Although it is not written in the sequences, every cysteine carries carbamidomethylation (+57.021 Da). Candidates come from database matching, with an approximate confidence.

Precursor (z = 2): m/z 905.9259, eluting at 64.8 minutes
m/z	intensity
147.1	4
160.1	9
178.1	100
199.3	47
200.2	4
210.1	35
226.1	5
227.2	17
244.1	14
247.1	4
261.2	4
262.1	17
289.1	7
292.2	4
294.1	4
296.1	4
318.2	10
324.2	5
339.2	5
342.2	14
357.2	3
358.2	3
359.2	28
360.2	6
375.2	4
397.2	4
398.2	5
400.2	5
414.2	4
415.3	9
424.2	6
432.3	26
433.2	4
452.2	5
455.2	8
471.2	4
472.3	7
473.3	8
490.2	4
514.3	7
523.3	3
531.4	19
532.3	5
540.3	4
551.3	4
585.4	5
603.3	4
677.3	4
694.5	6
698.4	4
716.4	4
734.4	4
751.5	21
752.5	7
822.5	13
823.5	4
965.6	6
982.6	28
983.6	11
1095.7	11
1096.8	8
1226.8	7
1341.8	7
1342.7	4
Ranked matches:
- LIDQDMLCAGYVNGNK (confident)
Molecular formula: C76H123N21O26S2
Theoretical neutral mass: 1809.8390 Da
Error: -0.9 ppm
Explained intensity: 51%
Bond coverage: 14 of 15
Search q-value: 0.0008
Assignments: y1 147.1, a2 199.3, b2 227.2, y2-NH3 244.1, y2 261.2, y3 318.2, b3-H2O 324.2, b3 342.2, y4-NH3 415.3, y4 432.3, y4 isotope 433.2, y5-NH3 514.3, y5 531.4, y5 isotope 532.3, b5 585.4, y6 694.5, b6-H2O 698.4, b6 716.4, y7-NH3 734.4, y7 751.5, y7 isotope 752.5, y8 822.5, y8 isotope 823.5, y9-NH3 965.6, y9 982.6, y9 isotope 983.6, y10 1095.7, y10 isotope 1096.8, y11 1226.8, y12 1341.8, y12 isotope 1342.7

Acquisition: Proteins were proteolysed with trypsin. MS2 fragmentation method: HCD. Fragment tolerance: 0.5 m/z.